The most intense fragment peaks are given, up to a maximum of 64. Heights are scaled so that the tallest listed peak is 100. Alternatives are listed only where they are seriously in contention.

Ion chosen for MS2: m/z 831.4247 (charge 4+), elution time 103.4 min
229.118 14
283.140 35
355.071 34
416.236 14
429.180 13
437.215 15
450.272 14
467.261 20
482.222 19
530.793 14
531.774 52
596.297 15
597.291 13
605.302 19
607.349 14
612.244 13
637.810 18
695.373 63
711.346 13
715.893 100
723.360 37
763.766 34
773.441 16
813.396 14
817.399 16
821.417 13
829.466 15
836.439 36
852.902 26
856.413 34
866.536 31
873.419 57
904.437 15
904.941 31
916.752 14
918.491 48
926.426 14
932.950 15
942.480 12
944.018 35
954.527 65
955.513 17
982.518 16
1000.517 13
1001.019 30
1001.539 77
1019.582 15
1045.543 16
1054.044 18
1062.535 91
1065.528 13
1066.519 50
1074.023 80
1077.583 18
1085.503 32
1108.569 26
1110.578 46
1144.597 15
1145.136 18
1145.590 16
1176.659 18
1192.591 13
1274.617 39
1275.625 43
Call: VEPGQAIPLTAVPGQGPPPGGQPDPELLQFC(cam)R
Posterior probability: 0.90
Competing matches: none
Modified residues: carbamidomethylation on C31
Mass error: -3.6 ppm
Explained intensity: 36%
Protein match: Chondroitin sulfate proteoglycan 4 (CSPG4, Q6UVK1)
Location: 2278-2309
Species: Homo sapiens
Observed mass: 3321.670 Da
Ion assignments:
- y8+, 1062.535
- y20++, 1074.023
- b7+, 695.373
- y8++, 531.774
- y10+ 13C, 1275.625
- y10+, 1274.617
- y5+, 723.360
- y6+, 836.439
- int. PGQ, 283.140
- y16++ 13C, 904.941
- int. PGQAI, 467.261
- y3+, 482.222
- b11+, 1077.583
- y10++, 637.810
- b12+, 1176.659
- int. PGQGP, 437.215
- y16++, 904.437
- y17++, 932.950
- b2+, 229.118

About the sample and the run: The sample was prepared from Homo sapiens. Recorded for this sample: strain: U2OS; treatment: hydroxyurea; time: 24 h; extract: His10-SUMO-2 conjugate purification (denaturing). The digesting enzyme was trypsin. How were the ions fragmented? By HCD.